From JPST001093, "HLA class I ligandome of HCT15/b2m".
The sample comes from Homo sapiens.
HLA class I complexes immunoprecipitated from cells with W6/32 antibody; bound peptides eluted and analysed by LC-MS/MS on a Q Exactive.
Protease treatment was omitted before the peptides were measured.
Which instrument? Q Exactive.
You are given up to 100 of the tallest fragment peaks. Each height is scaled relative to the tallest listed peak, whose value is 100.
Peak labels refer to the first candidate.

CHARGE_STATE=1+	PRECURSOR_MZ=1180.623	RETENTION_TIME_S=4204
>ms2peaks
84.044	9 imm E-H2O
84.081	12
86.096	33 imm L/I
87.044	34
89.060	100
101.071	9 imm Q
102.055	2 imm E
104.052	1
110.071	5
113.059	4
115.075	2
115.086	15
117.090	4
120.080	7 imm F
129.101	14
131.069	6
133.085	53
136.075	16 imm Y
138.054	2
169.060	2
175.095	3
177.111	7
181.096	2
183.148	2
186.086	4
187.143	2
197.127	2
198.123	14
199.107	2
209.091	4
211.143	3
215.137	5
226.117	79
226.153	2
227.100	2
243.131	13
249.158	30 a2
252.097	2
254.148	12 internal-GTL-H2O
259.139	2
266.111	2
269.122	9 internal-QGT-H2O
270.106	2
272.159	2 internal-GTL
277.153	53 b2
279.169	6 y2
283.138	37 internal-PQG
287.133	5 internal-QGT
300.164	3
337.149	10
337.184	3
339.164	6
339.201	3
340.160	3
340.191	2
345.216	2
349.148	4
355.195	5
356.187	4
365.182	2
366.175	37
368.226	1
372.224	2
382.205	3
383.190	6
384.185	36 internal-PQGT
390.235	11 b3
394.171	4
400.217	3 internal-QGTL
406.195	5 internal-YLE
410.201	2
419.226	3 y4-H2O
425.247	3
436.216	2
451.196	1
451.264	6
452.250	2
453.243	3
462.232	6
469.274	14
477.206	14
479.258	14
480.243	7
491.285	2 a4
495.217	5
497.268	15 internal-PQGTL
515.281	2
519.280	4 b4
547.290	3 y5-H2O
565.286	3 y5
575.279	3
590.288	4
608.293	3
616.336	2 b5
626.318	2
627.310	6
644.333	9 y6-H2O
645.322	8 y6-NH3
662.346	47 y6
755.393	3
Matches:
- LYLEPQGTLF, 0.98
Mods: none
Molecular formula: C57H85N11O16
Calculated monoisotopic mass: 1179.6176 Da
Bonds covered: 5 of 9
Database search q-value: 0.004
Protein's organism: Homo sapiens